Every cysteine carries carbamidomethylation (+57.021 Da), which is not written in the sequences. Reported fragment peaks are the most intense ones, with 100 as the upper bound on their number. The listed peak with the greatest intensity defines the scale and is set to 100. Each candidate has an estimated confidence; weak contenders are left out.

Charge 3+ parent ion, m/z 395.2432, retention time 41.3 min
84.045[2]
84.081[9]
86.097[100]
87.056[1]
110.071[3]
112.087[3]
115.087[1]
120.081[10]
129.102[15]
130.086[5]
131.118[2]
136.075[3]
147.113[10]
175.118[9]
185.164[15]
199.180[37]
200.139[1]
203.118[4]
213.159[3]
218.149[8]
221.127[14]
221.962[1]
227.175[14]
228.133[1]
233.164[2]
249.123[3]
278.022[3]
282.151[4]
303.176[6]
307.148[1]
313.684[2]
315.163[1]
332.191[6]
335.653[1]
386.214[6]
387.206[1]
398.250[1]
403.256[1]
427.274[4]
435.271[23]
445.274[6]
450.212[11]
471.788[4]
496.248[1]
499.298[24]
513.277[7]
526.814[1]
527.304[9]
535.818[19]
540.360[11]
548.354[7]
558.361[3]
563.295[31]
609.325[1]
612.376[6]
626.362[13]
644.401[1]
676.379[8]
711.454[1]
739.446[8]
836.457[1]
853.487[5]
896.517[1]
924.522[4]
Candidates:
- IQRLN(deam)ILNAK (very likely)
Modifications: deamidation on N5
Share of listed intensity explained: 45%
Backbone bonds with an ion: 8 of 9
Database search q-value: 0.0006
Protein match: Heparin cofactor 2 (SERPIND1, P05546)
Residues the ladder does not order: L4-N5
Explained peaks: 86.097 imm(L/I), 535.818 y9 2+, 129.102 y1-H2O, 626.362 b5, 147.113 y1, 84.081 imm(K-NH3), 527.304 y9-NH3 2+, 218.149 y2, 739.446 b6, 513.277 internal QRLN(deam), 445.274 y4, 332.191 y3, 130.086 y1-NH3, 471.788 y8 2+, 558.361 y5, 112.087 imm(R-NH3), 84.045 imm(Q-NH3), 313.684 b5 2+, 315.163 y3-NH3, 87.056 imm(N), 200.139 y2-H2O, 609.325 b5-NH3, 711.454 a6, 398.250 b3

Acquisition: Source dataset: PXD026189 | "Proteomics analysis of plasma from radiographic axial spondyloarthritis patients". The sample is from Homo sapiens. Recorded for this sample: material: depleted plasma; treatment: adalimumab; clinical group: axial spondyloarthritis, non-responder. Digestion enzyme: trypsin. Instrument for these spectra: Q Exactive HF.